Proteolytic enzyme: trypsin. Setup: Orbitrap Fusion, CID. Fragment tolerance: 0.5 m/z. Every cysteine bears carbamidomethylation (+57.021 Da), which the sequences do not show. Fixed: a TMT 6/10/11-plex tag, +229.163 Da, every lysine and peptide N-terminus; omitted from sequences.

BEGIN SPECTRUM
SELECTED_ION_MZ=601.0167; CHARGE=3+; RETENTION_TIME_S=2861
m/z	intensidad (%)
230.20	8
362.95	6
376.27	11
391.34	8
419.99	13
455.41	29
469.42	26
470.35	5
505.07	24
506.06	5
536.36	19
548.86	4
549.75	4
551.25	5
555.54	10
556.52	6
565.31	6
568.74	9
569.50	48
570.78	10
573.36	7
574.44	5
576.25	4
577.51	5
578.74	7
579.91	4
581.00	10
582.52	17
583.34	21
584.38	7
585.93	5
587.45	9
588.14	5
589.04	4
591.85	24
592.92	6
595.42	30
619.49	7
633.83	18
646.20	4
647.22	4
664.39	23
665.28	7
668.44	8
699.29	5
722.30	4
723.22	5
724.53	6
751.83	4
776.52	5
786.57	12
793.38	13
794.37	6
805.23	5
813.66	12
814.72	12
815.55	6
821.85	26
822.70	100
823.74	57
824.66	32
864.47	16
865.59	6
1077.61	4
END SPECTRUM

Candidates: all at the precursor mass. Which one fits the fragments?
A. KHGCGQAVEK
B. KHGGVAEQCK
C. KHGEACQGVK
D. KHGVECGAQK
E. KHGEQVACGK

Option B. b and y ion matches: 7 for A, 15 for B, 7 for C, 7 for D and 10 for E.

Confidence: confident, 99%
Ions assigned:
* 376.27 = y1
* 536.36 = y2
* 664.39 = y3
* 793.38 = y4
* 864.47 = y5
* 1077.61 = y8
* 587.45 = b1
* 724.53 = b2
* 362.95 = b2(2+)
* 391.34 = b3(2+)
* 419.99 = b4(2+)
* 469.42 = b5(2+)
* 505.07 = b6(2+)
* 569.50 = b7(2+)
* 633.83 = b8(2+)
* 595.42 = p-H2O(3+)
* 665.28 = y3 isotope
* 794.37 = y4 isotope
* 865.59 = y5 isotope